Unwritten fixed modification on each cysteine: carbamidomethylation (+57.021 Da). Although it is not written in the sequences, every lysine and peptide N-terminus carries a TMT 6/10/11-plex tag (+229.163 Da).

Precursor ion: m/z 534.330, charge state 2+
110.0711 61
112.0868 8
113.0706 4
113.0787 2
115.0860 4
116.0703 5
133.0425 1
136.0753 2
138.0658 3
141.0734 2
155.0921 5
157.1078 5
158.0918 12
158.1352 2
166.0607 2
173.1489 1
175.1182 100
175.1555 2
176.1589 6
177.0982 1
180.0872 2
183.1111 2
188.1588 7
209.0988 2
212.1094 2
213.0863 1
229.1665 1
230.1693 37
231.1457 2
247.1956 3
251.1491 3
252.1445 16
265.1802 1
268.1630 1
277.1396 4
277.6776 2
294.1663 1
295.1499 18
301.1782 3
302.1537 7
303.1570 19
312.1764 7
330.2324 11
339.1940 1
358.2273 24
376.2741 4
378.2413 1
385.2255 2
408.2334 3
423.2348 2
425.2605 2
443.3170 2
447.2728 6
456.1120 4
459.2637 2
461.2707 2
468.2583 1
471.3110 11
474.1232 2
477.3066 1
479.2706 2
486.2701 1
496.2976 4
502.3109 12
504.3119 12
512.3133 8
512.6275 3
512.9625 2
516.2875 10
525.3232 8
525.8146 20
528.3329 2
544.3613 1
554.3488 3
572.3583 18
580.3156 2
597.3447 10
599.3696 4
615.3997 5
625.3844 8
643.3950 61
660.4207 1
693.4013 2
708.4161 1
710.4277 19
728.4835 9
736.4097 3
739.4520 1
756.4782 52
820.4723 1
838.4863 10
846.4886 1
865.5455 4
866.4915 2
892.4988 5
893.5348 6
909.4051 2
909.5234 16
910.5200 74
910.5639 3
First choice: QLTAIHR
Confidence: almost certain, 99%
Alternatives: none in contention
Mods: only the fixed ones; Chemical formula: C44[13C]4H83N14[15N]O12; Bond coverage: 6 of 6; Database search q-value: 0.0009; Neutral mass: 1066.645 Da
Matched peaks: 110.0711 = immonium H; 112.0868 = immonium R-NH3; 157.1078 = y1-H2O; 158.0918 = y1-NH3; 175.1182 = y1; 230.1693 = cleaved tag; 251.1491 = internal IH; 294.1663 = y2-H2O; 295.1499 = y2-NH3; 312.1764 = y2; 330.2324 = a1; 358.2273 = b1; 408.2334 = y3-NH3; 423.2348 = internal TAIH; 425.2605 = y3; 443.3170 = a2; 447.2728 = b6²⁺; 471.3110 = b2; 479.2706 = y4-NH3; 496.2976 = y4; 525.3232 = precursor-H2O²⁺; 525.8146 = precursor-NH3²⁺; 544.3613 = a3; 554.3488 = b3-H2O; 572.3583 = b3; 580.3156 = y5-NH3; 597.3447 = y5; 615.3997 = a4; 625.3844 = b4-H2O; 643.3950 = b4; 693.4013 = y6-NH3; 710.4277 = y6; 728.4835 = a5; 739.4520 = b5-NH3; 756.4782 = b5; 865.5455 = a6; 893.5348 = b6

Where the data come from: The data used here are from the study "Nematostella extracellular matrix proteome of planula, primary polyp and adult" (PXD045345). Sample organism: Nematostella vectensis. Digestion enzyme: trypsin. For these measurements the instrument was Q Exactive.